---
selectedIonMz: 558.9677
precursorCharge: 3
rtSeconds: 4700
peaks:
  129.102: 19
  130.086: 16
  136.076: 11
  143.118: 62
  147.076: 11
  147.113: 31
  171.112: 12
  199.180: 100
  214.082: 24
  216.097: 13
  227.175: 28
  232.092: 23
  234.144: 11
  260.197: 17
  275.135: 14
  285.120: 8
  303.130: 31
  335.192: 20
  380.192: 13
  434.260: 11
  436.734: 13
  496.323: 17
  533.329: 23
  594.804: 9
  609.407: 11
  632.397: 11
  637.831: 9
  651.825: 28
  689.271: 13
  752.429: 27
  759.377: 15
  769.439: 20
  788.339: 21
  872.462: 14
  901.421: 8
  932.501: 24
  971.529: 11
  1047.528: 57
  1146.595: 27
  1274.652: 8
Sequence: LLSSGAVDYC[+57.0215]LHVLK, 99%
Mass error: +0.1 ppm
Intensity explained: 67%
Cleavages seen: 10 of 14
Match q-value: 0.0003
Observed mass: 1673.881 Da
Fragment assignments:
147.113	y1
260.197	y2
496.323	y4
609.407	y5
769.439	y6
932.501	y7
1047.528	y8
1146.595	y9
1274.652	y11
637.831	y11++
227.175	b2
129.102	y1-H2O
130.086	y1-NH3
199.180	a2
143.118	int. AV-CO
171.112	int. AV
214.082	int. SSG-H2O
216.097	int. SGA
232.092	int. SSG
303.130	int. SSGA
136.076	Imm-Y

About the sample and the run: Digestion was done with trypsin. Setup: Orbitrap Exploris 480, HCD.